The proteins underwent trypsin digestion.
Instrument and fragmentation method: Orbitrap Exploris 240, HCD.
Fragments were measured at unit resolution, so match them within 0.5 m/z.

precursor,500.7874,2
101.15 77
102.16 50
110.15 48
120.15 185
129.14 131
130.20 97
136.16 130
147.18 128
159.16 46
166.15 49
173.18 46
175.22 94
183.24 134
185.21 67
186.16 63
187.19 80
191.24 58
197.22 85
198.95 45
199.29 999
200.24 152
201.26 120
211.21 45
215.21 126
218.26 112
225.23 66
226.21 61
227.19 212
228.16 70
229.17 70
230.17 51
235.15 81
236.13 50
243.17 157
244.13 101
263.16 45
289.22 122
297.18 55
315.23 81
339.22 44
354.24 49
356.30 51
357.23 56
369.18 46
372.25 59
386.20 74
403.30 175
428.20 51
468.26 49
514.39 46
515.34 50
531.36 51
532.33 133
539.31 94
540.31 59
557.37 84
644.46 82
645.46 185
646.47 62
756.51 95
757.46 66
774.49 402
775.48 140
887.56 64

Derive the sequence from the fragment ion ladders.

The 2+ precursor ion, m/z 500.7874, has neutral mass 999.560 Da.

y series, reading in from the C-terminus, initial value water plus a proton (19.018):
y1 147.18: +128.16 = K/Q
y2 218.26: +71.08 = A
y3 289.22: +70.96 = A
y4 403.30: +114.08 = N
y5 532.33: +129.03 = E
y6 645.46: +113.13 = L/I
y7 774.49: +129.03 = E
y8 887.56: +113.07 = L/I
Subtract the last y ion from the whole peptide (MH+): 113.01 = L/I

b series, N-terminal residue first, counted from a proton (1.007):
b2 227.19: +226.18 = perhaps E + P, or L/I + L/I (order unknown)
b3 356.30: +129.11 = E

Peptide matched to the spectrum: LIELENAAK, computed mass 999.560 Da. The ladders do not distinguish L from I or K from Q.

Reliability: 99%
Annotation: 199.29: a2, 774.49: y7, 227.19: b2, 645.46: y6, 403.30: y4, 775.48: y7 13C, 532.33: y5, 129.14: y1-H2O, 147.18: y1, 289.22: y3, 218.26: y2, 756.51: y7-H2O, 386.20: y4-NH3, 887.56: y8, 646.47: y6 13C, 356.30: b3, 515.34: y5-NH3, 514.39: y5-H2O